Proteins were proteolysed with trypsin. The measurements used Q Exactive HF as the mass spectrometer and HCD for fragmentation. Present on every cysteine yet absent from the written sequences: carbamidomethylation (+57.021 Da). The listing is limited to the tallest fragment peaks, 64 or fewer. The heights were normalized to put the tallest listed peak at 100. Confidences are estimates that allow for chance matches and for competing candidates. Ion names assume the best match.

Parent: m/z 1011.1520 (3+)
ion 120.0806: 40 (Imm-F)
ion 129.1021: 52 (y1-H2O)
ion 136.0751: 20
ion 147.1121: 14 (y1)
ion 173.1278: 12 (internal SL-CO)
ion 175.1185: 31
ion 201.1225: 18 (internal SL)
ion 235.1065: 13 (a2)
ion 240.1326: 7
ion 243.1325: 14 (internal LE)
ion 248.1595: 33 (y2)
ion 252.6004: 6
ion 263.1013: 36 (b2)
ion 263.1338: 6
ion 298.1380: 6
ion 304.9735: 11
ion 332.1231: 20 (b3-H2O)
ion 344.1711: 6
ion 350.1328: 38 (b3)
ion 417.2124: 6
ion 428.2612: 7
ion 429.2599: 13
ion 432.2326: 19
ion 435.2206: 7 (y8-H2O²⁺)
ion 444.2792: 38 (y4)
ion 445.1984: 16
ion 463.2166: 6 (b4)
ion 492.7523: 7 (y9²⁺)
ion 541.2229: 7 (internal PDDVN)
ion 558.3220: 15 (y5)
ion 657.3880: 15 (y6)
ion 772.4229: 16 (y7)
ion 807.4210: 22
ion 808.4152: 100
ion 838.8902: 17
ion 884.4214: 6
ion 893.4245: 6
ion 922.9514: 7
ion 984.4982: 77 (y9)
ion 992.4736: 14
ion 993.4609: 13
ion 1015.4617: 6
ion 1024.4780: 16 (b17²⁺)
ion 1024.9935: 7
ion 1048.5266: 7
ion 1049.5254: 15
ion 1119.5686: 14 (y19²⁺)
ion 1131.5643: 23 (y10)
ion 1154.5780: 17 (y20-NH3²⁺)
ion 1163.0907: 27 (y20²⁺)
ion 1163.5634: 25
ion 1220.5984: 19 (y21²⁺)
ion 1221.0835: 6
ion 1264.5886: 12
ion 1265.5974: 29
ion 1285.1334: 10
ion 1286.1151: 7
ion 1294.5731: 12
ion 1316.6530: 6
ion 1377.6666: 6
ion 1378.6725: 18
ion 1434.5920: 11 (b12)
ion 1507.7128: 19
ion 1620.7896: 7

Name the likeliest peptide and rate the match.
- FDSLEDSPEEREPLQKFPDDVNPVTK	0.99

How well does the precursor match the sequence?
Taking 1011.1559 as the calculated m/z, the error equals -3.8 ppm.

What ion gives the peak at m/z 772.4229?
The peak at m/z 772.4229 is y7: the last 7 residues (DVNPVTK), charge 1+.

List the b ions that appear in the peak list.
b2, b3, b4, b12 and b17.